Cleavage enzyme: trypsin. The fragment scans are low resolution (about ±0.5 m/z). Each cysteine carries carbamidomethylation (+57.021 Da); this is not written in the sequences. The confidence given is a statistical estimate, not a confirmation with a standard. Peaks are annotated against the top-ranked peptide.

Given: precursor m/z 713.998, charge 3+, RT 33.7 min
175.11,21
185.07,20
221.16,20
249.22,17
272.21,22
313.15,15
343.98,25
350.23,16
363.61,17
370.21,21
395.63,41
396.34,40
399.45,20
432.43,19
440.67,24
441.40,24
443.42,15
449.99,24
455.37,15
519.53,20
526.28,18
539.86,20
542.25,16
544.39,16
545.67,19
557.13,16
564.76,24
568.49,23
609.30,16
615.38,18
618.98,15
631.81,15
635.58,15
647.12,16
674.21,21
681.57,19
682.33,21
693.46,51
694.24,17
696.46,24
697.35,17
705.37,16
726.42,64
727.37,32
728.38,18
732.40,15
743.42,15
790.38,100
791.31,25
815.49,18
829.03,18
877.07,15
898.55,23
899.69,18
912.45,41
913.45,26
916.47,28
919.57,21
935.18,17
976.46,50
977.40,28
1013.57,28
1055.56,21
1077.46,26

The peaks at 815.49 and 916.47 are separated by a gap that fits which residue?
The distance between the peaks is 100.98, which fits the residue mass of threonine (T), 101.05.

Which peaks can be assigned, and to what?
mz,ion
790.38,y6
693.46,y5
976.46,y8
395.63,y6++
916.47,b10
977.40,y8 13C
1077.46,y9
791.31,y6 13C
441.40,b5
898.55,b10-H2O
272.21,y2
175.11,y1
919.57,y7
370.21,b4
221.16,b5++
815.49,b9
615.38,b7
935.18,b18++

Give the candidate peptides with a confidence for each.
GPSKASSVTTFTGEPNM(+15.99)CPR
Confidence: 99%

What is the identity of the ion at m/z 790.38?
The ion observed at m/z 790.38 is y6. It represents the last 6 residues (PNMCPR), charge 1+.

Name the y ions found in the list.
y1, y2, y5, y6, y7, y8 and y9.

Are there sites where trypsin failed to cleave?
The peptide has 1, after K4.